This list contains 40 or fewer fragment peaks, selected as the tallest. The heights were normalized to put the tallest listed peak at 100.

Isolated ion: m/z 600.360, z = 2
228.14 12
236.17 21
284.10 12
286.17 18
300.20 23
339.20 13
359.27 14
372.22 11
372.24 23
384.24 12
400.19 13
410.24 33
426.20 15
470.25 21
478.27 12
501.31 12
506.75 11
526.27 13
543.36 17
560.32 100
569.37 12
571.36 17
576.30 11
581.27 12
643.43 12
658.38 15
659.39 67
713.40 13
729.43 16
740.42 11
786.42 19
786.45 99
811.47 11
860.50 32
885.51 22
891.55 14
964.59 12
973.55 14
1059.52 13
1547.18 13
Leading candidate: ILNSLVWNIK [strong, 90%]
Modified residues: none | Monoisotopic mass: 1198.7074 Da | Explained intensity: 27% | Taxon: Schizosaccharomyces pombe | Neutral mass: 1198.705 Da | Residues the ladder does not order: N3-L5, W7-K10
Fragment assignments: 410.24 b4-18 | 478.27 y8-18(2+) | 560.32 y4 | 659.39 y5 | 973.55 y8

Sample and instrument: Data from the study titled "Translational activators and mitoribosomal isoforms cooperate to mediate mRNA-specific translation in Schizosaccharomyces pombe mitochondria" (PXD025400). The sample comes from Schizosaccharomyces pombe 927. Conditions of this sample: material: mitochondria; extract: anti-cMyc immunoprecipitate. Enzymatic digestion was performed using trypsin. Instrument: timsTOF Pro.